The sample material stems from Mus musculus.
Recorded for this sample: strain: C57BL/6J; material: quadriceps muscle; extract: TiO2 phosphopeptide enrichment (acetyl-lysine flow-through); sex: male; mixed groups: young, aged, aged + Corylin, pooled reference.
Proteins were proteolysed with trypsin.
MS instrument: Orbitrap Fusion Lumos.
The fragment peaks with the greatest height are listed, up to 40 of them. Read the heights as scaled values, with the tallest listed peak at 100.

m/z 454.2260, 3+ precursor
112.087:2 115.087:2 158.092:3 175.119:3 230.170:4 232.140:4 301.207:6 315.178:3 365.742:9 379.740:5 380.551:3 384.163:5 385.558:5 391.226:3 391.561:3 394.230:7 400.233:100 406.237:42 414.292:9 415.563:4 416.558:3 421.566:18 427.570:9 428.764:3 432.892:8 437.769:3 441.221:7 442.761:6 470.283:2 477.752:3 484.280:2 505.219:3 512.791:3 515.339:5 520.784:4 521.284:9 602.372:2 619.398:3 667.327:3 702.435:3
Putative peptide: (+229.16)-ALTSRGS(+79.97)M(+15.99)GR [high]
Modified residues: a TMT 6/10/11-plex tag on the N-terminus, phosphorylation on S7 and oxidation on M8 | Elemental formula: C48[13C]4H95N17[15N]O20PS | Precursor error: +2.1 ppm | Bond coverage: 7 of 9 | Species: Mus musculus | Neutral mass: 1359.656 Da
Interpreted peaks: 112.087 [R-17 immonium] | 158.092 [y1-17] | 175.119 [y1] | 230.170 [tag ion] | 232.140 [y2] | 301.207 [b1] | 315.178 [y3-64] | 379.740 [b5^2] | 414.292 [b2] | 421.566 [prec-98^3] | 432.892 [prec-64^3] | 442.761 [b7-98^2] | 505.219 [y5-98] | 515.339 [b3] | 602.372 [b4]